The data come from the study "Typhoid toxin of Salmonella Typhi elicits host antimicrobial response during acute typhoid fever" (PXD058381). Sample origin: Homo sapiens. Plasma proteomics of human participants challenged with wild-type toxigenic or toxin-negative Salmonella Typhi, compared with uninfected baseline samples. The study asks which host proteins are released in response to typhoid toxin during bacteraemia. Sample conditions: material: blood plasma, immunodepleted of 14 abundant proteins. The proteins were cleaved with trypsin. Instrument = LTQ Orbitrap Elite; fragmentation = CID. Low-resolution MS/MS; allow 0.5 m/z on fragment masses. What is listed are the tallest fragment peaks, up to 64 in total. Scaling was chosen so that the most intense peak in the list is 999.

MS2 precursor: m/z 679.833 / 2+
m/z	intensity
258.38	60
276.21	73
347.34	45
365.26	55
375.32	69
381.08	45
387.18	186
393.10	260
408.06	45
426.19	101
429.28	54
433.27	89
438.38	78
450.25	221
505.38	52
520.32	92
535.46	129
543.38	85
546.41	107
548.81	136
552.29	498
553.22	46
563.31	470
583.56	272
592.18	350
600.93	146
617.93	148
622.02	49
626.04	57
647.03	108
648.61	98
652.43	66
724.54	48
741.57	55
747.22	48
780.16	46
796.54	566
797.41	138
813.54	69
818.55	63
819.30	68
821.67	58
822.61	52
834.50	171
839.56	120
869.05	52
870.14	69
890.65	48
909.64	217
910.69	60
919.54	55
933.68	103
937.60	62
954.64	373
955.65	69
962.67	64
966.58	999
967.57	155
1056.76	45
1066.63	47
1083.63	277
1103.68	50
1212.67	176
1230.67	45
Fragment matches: 258.38 -> y2-H2O, 276.21 -> y2, 365.26 -> a3, 375.32 -> b3-H2O, 387.18 -> y3-H2O, 393.10 -> b3, 433.27 -> b4-NH3, 450.25 -> b4, 520.32 -> y4, 535.46 -> a5, 543.38 -> y9-H2O++, 546.41 -> b5-NH3, 552.29 -> y9++, 563.31 -> b5, 796.54 -> y6, 797.41 -> y6 iso1, 821.67 -> b7-H2O, 839.56 -> b7, 909.64 -> y7, 910.69 -> y7 iso1, 937.60 -> b8-NH3, 954.64 -> b8, 955.65 -> b8 iso1, 966.58 -> y8, 967.57 -> y8 iso1, 1066.63 -> b9-NH3, 1083.63 -> b9, 1103.68 -> y9, 1212.67 -> b10
Suggested sequence: [Formyl]-INHGILYDEEK
ID confidence: 90%
Modifications: formylation on the N-terminus
Elemental formula: C60H91N15O21
Share of listed intensity explained: 66%
Measured neutral mass: 1357.651 Da